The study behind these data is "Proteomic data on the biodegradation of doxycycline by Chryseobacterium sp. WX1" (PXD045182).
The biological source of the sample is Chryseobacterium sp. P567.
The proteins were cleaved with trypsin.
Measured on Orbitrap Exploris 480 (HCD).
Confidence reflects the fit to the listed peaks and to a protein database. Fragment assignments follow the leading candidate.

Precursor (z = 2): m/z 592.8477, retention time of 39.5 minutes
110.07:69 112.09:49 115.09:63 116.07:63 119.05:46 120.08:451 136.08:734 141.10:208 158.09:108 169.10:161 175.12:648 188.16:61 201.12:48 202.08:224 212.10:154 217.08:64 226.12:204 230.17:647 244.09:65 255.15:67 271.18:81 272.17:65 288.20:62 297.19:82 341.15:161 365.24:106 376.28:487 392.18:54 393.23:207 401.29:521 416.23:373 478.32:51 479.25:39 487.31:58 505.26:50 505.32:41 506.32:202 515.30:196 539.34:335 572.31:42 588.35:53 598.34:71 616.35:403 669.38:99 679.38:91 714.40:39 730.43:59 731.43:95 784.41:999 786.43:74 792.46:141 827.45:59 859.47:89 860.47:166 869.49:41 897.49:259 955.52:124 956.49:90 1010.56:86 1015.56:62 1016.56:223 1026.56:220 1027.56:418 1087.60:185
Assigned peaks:
y1: 175.12
y2: 288.20
y3: 401.29
y5: 679.38
y6: 792.46
b1: 393.23
b2: 506.32
b3: 669.38
b4: 784.41
b5: 897.49
y1-NH3: 158.09
y2-NH3: 271.18
a1: 365.24
a2: 478.32
a5: 869.49
internal-IYD: 392.18
internal-IYDL: 505.26
immonium R-NH3: 112.09
immonium Y: 136.08
whole tag: 230.17
Likeliest peptide: (tmt)-YIYDLLR (very strong)
PTMs: a TMT 6/10/11-plex tag on the N-terminus | Chemical formula: C54[13C]4H90N11[15N]O14 | Calculated monoisotopic mass: 1183.6804 Da | Error: +0.4 ppm | Explained intensity: 45% | Backbone bonds with an ion: 6 of 6 | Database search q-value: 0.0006 | Neutral mass: 1183.681 Da